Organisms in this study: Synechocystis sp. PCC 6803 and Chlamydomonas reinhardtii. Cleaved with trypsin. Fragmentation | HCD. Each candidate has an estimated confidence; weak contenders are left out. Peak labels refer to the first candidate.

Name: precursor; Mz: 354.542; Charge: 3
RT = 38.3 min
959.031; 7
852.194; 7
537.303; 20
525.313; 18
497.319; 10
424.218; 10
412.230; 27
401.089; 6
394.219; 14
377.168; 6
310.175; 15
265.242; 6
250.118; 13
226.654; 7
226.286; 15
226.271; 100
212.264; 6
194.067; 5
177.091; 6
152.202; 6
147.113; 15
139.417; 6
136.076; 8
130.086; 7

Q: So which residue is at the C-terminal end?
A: Lysine, written K.

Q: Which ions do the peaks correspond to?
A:
| m/z | ion |
|---|---|
| 412.230 | b4 |
| 537.303 | y4 |
| 525.313 | b5 |
| 310.175 | y2 |
| 147.113 | y1 |
| 394.219 | b4-H2O |
| 497.319 | a5 |
| 424.218 | y3 |
| 136.076 | Y immonium |
| 130.086 | y1-NH3 |

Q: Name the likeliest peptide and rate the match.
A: GRPTLLNYK, probability 99%

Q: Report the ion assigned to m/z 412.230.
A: m/z 412.230 represents b4, namely the first 4 residues (GRPT), charge 1+.